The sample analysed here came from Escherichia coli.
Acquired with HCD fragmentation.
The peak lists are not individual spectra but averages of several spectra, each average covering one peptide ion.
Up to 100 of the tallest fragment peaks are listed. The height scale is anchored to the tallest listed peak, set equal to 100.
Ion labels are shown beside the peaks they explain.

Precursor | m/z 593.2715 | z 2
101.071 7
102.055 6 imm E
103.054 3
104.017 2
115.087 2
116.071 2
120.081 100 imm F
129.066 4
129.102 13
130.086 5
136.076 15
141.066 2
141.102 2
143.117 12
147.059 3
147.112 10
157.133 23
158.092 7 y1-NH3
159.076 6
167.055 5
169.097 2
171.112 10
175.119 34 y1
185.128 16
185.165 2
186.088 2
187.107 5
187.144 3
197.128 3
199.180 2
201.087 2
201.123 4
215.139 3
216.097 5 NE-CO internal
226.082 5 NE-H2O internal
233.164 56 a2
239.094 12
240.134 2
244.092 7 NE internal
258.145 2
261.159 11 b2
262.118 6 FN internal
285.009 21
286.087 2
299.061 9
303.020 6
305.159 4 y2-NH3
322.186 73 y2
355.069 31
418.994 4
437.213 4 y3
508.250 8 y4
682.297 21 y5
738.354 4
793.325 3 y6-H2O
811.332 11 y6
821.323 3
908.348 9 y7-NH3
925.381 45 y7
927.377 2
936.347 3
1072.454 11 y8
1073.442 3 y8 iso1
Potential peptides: {"LFNEC[+71.0371]ADFR": "almost certain, 99%"}
Calculated mass: 1184.5284 Da
Bonds covered: 8 of 8
Protein match: Nus factor SuhB (suhB, P0ADG4)
Protein positions: 175-183
Residues whose order the peaks leave open: none